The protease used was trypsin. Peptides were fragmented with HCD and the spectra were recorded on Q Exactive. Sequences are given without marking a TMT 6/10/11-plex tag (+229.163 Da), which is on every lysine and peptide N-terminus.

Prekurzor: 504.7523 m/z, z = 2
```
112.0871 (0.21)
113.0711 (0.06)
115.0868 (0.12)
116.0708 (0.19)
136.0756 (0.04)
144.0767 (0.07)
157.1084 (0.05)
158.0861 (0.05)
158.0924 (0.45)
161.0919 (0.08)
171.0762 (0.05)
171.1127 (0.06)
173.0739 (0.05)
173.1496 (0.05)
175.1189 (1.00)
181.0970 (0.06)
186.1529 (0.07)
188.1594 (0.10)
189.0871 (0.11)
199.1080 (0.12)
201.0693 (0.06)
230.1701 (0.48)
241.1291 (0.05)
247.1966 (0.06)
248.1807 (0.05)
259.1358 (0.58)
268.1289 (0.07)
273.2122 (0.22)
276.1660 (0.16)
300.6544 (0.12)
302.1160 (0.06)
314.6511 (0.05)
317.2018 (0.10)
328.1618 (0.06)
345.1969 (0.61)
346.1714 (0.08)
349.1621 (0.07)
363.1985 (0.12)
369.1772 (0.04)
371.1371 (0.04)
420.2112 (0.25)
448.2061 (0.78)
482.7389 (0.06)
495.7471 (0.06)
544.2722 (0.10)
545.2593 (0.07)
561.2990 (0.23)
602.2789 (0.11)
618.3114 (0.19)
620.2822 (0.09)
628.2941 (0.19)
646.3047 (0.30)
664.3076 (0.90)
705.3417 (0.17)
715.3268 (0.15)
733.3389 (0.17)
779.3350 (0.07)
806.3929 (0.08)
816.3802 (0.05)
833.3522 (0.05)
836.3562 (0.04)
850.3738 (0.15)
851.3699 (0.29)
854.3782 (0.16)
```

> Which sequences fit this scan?
  DCPTSTR - 0.99

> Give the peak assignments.
175.1189 [y1], 276.1660 [y2], 363.1985 [y3], 561.2990 [y5], 664.3076 [y6], 345.1969 [b1], 448.2061 [b2], 545.2593 [b3], 646.3047 [b4], 733.3389 [b5], 157.1084 [y1-H2O], 158.0924 [y1-NH3], 346.1714 [y3-NH3], 544.2722 [y5-NH3], 628.2941 [b4-H2O], 715.3268 [b5-H2O], 816.3802 [b6-H2O], 317.2018 [a1], 420.2112 [a2], 618.3114 [a4], 705.3417 [a5], 495.7471 [prec-H2O²⁺], 161.0919 [int(TS-CO)], 171.0762 [int(TS-H2O)], 171.1127 [int(PT-CO)], 173.0739 [int(CP-CO)], 181.0970 [int(PT-H2O)], 189.0871 [int(TS)], 199.1080 [int(PT)], 201.0693 [int(CP)], 302.1160 [int(CPT)], 112.0871 [imm(R-NH3)], 230.1701 [intact tag]

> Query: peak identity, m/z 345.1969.
Identity of m/z 345.1969: b1 - the first residue (D), charge 1+.

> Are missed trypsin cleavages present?
No, none.